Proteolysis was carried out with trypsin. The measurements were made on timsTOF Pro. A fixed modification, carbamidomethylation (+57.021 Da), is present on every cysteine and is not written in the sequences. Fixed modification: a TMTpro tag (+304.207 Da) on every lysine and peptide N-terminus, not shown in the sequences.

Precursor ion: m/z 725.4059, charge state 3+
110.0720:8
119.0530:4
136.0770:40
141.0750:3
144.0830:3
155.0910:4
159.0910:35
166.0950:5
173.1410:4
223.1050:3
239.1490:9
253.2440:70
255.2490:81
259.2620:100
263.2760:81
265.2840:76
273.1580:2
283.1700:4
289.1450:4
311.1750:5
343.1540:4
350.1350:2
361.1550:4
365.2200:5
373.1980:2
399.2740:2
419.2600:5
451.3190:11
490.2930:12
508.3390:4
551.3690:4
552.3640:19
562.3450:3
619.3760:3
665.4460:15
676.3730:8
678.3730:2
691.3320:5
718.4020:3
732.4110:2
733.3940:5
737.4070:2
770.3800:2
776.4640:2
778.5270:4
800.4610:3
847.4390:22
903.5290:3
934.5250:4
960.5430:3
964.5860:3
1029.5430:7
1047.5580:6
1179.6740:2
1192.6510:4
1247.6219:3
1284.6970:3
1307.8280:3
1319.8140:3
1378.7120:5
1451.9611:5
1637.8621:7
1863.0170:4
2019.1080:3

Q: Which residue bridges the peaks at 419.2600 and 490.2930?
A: The interval measures 71.0330 and matches alanine (A), residue mass 71.0371.

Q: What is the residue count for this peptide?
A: 14 amino acid residues.

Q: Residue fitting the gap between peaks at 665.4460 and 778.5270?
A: The peaks are 113.0810 apart, matching leucine or isoleucine (L/I) with residue mass 113.0841.

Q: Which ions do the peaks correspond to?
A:
* 451.3190 = y1+ +K
* 552.3640 = y2+ +T
* 665.4460 = y3+ +I
* 778.5270 = y4+ +L
* 964.5860 = y6+ +AD
* 419.2600 = b1+ +N
* 490.2930 = b2+ +A
* 676.3730 = b3+ +W
* 733.3940 = b4+ +G
* 847.4390 = b5+ +N
* 1047.5580 = b7+ +LS
* 1029.5430 = b7-H2O+
* 350.1350 = YAD internal
* 136.0770 = immonium Y
* 159.0910 = immonium W

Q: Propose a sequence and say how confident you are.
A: NAWGNLSYADLITK
Assignment confidence: 0.99

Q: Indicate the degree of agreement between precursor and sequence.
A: Referenced to the computed m/z of 725.4082, the error is -3.2 ppm.

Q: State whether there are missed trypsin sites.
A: Zero missed sites.

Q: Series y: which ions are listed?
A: y1, y2, y3, y4 and y6.

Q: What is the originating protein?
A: Forkhead box protein O1 (Foxo1, A0A8C2LPH3), residues 153 to 166; the same sequence is also encoded elsewhere (other genes: 2).